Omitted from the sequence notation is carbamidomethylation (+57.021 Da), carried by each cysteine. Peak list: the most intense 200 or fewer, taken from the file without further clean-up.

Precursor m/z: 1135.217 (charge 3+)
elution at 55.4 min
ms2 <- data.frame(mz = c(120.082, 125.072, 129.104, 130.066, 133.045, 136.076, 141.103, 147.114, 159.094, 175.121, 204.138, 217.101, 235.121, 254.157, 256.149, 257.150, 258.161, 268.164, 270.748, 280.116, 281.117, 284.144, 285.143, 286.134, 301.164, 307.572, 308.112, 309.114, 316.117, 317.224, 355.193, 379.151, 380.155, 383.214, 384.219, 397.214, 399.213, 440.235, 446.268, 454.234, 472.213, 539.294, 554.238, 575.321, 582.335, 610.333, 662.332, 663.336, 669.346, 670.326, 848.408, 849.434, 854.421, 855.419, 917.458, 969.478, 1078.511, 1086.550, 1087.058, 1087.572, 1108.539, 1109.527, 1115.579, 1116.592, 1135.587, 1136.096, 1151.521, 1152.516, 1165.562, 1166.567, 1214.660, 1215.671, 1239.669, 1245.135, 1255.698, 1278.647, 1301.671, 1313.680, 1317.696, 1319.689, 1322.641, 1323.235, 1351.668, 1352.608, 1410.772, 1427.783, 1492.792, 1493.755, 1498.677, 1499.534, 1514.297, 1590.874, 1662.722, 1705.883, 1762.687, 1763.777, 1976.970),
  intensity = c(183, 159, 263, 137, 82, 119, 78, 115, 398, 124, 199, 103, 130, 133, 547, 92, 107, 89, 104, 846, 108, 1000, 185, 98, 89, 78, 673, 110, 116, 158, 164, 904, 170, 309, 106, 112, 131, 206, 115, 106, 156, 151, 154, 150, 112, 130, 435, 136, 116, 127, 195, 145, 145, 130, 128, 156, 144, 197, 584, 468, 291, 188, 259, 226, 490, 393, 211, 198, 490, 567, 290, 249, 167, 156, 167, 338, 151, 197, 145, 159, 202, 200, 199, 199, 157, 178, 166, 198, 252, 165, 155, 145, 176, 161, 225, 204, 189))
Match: CFAPWVGVAEDPVTGSTHTLLGPYWSEELGK - highly likely, 90%
PTMs: only the fixed ones
Explained intensity: 39%
Bonds covered: 15 of 30
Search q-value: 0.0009
Species: Mus musculus
Precursor neutral mass: 3402.629 Da
Ion assignments: imm(F) = 120.082 | y(1)-H2O = 129.104 | a(1) = 133.045 | imm(Y) = 136.076 | y(1) = 147.114 | imm(W) = 159.094 | y(2) = 204.138 | a(2) = 280.116 | a(2) iso1 = 281.117 | b(2) = 308.112 | b(2) iso1 = 309.114 | internal AED = 316.117 | y(3) = 317.224 | b(3) = 379.151 | b(3) iso1 = 380.155 | internal PWV = 383.214 | internal PWV iso1 = 384.219 | internal PWVG = 440.235 | y(4) = 446.268 | y(5) = 575.321 | y(6) = 662.332 | y(6) iso1 = 663.336 | y(7) = 848.408 | b(8) = 917.458 | y(20)^2 = 1086.550 | y(9) = 1108.539 | y(10) = 1165.562 | y(10) iso1 = 1166.567 | y(11) = 1278.647 | y(13) = 1492.792

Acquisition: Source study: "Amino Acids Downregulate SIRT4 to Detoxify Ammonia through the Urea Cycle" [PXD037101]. Source organism: Mus musculus. Experimental condition: material: liver; extract: carbamyl-lysine peptide immunoenrichment. Protein digestion was performed with trypsin. Spectra from Orbitrap Fusion Lumos, fragmentation method HCD.